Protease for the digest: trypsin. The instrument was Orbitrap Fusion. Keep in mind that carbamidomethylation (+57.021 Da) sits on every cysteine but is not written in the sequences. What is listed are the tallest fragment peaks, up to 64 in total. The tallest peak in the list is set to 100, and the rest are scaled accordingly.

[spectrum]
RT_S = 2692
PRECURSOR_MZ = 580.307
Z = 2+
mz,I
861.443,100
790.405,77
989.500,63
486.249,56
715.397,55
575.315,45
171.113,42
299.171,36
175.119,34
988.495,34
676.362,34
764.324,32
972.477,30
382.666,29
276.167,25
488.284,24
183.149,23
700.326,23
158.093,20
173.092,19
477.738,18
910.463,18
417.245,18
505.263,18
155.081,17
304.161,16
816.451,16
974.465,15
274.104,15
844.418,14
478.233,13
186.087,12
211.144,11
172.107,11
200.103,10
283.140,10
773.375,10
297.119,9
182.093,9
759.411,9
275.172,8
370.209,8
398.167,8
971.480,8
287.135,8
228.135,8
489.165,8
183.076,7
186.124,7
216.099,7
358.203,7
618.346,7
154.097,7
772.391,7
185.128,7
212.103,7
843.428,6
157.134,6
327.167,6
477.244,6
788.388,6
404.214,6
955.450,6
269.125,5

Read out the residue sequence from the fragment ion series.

The 2+ precursor at m/z 580.307 corresponds to a neutral mass of 1158.599 Da.

y series, read from the C-terminus, beginning at water plus a proton (19.018):
y1 175.119: +156.101 = R
y2 304.161: +129.042 = E
y3 417.245: +113.084 = L/I
y4 488.284: +71.039 = A
y5 575.315: +87.031 = S
y6 676.362: +101.047 = T
y7 790.405: +114.043 = N
y8 861.443: +71.038 = A
y9 989.500: +128.057 = Q
From the end of the y ladder to the whole peptide (MH+): 170.11 = tentatively A + V, or G + L/I, order unknown

b series, read from the N-terminus, beginning at a proton (1.007):
b2 171.113: +170.106 = tentatively A + V, or G + L/I, order unknown
b3 299.171: +128.058 = Q
b4 370.209: +71.038 = A

Partial sequence: {170.106}QANTSALER. Each L may be isoleucine.

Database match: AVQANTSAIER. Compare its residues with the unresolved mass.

AV accounts for the 170.106 gap (calc. 170.106).
The whole peptide comes to 1158.599 Da, against 1158.599 measured.

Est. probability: 99%
Peak assignments:
  157.134 int(AI-CO)
  158.093 y1-NH3
  171.113 b2
  172.107 int(QA-CO)
  175.119 y1
  185.128 int(AI)
  186.087 int(AN)
  200.103 int(QA)
  216.099 int(NT)
  228.135 int(VQ)
  287.135 y2-NH3
  299.171 b3
  304.161 y2
  370.209 b4
  417.245 y3
  486.249 y9-H2O^2
  488.284 y4
  575.315 y5
  676.362 y6
  772.391 y7-H2O
  773.375 y7-NH3
  790.405 y7
  843.428 y8-H2O
  844.418 y8-NH3
  861.443 y8
  972.477 y9-NH3
  989.500 y9
Looks chimeric with: ATGDTPLTEGAK (2+, m/z 580.79): b2 173.092, y3 275.172, y4 404.214, y5 505.263, y6 618.346, y7 715.397, y8 816.451, y10 988.495